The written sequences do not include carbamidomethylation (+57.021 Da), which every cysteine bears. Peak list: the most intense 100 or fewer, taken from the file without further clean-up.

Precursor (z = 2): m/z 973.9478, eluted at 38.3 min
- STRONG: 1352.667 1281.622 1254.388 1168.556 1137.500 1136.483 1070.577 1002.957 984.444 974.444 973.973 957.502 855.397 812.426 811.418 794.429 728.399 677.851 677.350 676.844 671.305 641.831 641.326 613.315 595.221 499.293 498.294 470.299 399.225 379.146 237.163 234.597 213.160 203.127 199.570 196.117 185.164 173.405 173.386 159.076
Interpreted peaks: b11 (1168.56); b8 (811.42); b5 (498.29); y11 (1136.48); b12 (1281.62); int PMELAE (671.31); b13 (1352.67); b6 (613.32); b5 13C (499.29); b4 (399.23); a5 (470.30); b8 13C (812.43); y6 (595.22); b2 (213.16); y4 (379.15); int SA (159.08); a2 (185.16)
Potential peptides:
1. VIEGVDPTPMELAESSSAD - confident, 99%
Modifications: none | Calculated monoisotopic mass: 1945.8827 Da | Precursor mass error: -0.8 ppm | Explained intensity: 45% | Bonds covered: 9 of 18 | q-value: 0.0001 | From protein: ATP-dependent Clp protease ATP-binding subunit ClpC1 (clpC1, A0A0D8FUM5) | Position in protein: 824-842 | Protein's organism: Ferrimicrobium acidiphilum | Order not shown by the fragments: V1-I2, E3-G4, P7-T8, P9-E11, E14-S15, S16-D19

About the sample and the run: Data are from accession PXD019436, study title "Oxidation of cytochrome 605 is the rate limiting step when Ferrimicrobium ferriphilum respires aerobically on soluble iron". Sample species: Ferrimicrobium acidiphilum DSM 19497. Recorded for this sample: run type: fraction series; strain: DSM 19497; material: cells; fraction: basic reverse phase fraction 06. Proteolysis: trypsin. Note that the data were acquired on Orbitrap Fusion with HCD fragmentation.